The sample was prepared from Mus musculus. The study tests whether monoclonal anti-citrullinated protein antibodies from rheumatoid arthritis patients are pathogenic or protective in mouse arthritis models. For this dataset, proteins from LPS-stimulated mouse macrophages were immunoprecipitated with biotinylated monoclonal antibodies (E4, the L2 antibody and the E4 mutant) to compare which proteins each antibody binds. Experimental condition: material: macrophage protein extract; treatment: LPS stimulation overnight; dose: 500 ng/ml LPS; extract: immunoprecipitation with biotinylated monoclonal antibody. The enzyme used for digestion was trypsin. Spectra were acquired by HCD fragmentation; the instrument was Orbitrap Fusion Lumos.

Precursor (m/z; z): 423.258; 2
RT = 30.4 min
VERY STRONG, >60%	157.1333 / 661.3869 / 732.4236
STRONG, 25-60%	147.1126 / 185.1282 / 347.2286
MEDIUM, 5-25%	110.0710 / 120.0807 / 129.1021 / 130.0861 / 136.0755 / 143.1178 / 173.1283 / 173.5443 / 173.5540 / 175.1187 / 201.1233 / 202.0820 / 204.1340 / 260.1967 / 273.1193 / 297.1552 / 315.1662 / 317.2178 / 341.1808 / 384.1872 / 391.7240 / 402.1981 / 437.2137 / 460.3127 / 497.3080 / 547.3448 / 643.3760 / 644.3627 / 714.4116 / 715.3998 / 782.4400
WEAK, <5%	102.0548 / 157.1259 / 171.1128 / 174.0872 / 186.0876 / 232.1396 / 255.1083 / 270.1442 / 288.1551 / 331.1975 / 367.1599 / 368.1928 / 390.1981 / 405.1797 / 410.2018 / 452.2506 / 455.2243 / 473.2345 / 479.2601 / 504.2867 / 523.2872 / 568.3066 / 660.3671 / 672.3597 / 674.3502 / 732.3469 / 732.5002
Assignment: LANSISLK
Probability: 99%
Not ruled out: none found
Mods: none; Monoisotopic mass: 844.5018 Da; Matched intensity: 75%; Bond coverage: 7 of 7; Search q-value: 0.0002; Protein: Sterile alpha motif domain-containing protein 9-like (Samd9l, Q69Z37); Location: 842-849; Measured neutral mass: 844.501 Da; Order not shown by the fragments: none
Annotated peaks: 147.1126 [y(1) +K], 260.1967 [y(2) +L], 347.2286 [y(3) +S], 460.3127 [y(4) +I], 547.3448 [y(5) +S], 661.3869 [y(6) +N], 331.1975 [y(6)++], 732.4236 [y(7) +A], 185.1282 [b(2) +LA], 129.1021 [y(1)-H2O], 130.0861 [y(1)-NH3], 643.3760 [y(6)-H2O], 644.3627 [y(6)-NH3], 714.4116 [y(7)-H2O], 715.3998 [y(7)-NH3], 368.1928 [b(4)-H2O], 568.3066 [b(6)-H2O], 157.1333 [a(2)], 173.1283 [SI-CO internal], 174.0872 [NS-CO internal], 186.0876 [AN internal], 201.1233 [SI internal], 202.0820 [NS internal], 255.1083 [ANS-H2O internal], 270.1442 [SIS-H2O internal], 273.1193 [ANS internal], 288.1551 [SIS internal], 297.1552 [NSI-H2O internal], 315.1662 [NSI internal], 402.1981 [NSIS internal]